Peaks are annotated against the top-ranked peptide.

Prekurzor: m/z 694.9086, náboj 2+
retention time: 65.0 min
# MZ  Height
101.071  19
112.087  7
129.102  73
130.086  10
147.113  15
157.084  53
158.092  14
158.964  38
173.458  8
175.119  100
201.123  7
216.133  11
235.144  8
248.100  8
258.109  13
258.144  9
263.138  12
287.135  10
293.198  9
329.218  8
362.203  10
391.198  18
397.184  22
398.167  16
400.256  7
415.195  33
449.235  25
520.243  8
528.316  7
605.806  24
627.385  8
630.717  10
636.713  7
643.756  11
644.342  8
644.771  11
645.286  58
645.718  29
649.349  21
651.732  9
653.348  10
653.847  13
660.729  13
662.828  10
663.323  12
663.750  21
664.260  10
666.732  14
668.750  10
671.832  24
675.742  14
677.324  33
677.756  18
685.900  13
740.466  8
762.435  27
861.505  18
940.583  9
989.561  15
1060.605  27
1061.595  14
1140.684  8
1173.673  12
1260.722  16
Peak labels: y1 (147.113), y3 (362.203), y4 (449.235), y6 (649.349), y7 (762.435), y8 (861.505), y9 (989.561), y10 (1060.605), y11 (1173.673), y12 (1260.722), b2 (216.133), b3 (329.218), b4 (400.256), b5 (528.316), b6 (627.385), b7 (740.466), b9 (940.583), y1-18 (129.102), y1-17 (130.086), y2-17 (258.144), precursor-18^2 (685.900), Q immonium (101.071)
Assignment: KSIAQVLTVSSQK, probability 99%
Modifications: none; Theoretical neutral mass: 1387.8035 Da; Intensity explained: 32%; Cleavages seen: 10 of 12; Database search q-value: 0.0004

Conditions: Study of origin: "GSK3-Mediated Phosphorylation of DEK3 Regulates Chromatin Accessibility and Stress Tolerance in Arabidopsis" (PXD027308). Species of origin: Arabidopsis thaliana. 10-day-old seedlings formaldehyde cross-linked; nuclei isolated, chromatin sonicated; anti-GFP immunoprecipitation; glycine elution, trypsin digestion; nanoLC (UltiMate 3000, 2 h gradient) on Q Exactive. The proteins had been digested by trypsin. How were the spectra acquired? On Q Exactive, using HCD.